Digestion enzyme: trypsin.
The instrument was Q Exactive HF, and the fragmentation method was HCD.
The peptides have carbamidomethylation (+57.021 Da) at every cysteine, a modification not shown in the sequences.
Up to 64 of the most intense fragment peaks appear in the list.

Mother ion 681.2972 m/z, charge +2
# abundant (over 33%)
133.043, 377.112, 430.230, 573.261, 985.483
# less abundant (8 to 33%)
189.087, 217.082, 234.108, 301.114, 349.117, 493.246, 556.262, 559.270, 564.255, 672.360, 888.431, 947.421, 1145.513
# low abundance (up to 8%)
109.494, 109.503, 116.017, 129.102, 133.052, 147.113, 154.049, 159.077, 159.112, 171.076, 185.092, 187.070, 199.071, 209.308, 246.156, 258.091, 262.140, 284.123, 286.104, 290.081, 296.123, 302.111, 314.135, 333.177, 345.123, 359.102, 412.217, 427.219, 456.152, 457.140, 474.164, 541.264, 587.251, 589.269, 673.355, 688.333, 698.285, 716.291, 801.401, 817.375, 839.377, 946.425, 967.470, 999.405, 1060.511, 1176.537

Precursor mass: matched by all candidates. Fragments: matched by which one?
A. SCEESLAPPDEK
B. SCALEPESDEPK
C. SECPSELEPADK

The answer is SECPSELEPADK, option C.

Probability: 0.99
Marked peaks:
129.102	y1-H2O
133.043	C(cam) immonium
147.113	y1
185.092	internal PS
189.087	a2
199.071	b2-H2O
217.082	b2
258.091	internal CP
262.140	y2
284.123	internal PAD
290.081	internal EC
296.123	internal PSE-H2O
314.135	internal PSE
333.177	y3
345.123	internal CPS
349.117	a3
359.102	b3-H2O
377.112	b3
412.217	y4-H2O
427.219	internal PSEL
430.230	y4
456.152	b4-H2O
474.164	b4
493.246	y9^2+
541.264	y5-H2O
556.262	internal PSELE
559.270	y5
564.255	y10-H2O^2+
573.261	y10^2+
672.360	y6
801.401	y7
888.431	y8
967.470	y9-H2O
985.483	y9
1145.513	y10
Probable co-eluting peptide: DANIEEVNNDAR/2 at m/z 680.31, with b2 187.070, y2 246.156, b3 301.114, y5 589.269, y6 688.333, y7 817.375, y8 946.425